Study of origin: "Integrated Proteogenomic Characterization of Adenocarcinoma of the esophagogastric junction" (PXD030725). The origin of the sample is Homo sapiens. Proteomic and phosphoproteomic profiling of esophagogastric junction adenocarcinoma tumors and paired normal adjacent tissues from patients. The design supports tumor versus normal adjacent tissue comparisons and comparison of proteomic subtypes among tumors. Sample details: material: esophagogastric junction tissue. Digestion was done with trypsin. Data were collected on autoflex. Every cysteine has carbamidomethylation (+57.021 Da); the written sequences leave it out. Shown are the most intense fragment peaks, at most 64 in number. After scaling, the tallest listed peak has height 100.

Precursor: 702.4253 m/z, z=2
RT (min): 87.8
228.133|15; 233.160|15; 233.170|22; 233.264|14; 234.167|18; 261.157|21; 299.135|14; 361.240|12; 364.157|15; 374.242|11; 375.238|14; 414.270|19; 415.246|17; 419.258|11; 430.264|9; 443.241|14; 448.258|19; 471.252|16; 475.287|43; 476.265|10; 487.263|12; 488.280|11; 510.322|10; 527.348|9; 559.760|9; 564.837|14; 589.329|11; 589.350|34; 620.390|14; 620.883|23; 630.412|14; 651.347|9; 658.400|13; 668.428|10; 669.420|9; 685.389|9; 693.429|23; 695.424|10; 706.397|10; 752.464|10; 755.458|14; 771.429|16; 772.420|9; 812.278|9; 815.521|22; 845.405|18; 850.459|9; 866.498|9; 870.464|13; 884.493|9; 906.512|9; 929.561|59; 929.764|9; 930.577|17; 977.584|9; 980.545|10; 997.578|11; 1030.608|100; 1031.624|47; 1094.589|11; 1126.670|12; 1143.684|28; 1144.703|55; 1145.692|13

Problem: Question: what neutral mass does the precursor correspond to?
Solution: Result 1402.836 Da; calc: (m/z − 1.00728) × 2.

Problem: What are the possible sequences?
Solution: FLLTNLLLDTLK [high]

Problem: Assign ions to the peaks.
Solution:
y9	1030.608
y8	929.561
b4	475.287
y5	589.350
y10	1143.684
prec-H2O²⁺	693.429
y7	815.521
b2	261.157
a2	233.160
y3	361.240
y10-NH3	1126.670
b5	589.329
b3	374.242
y4	476.265
b6-NH3	685.389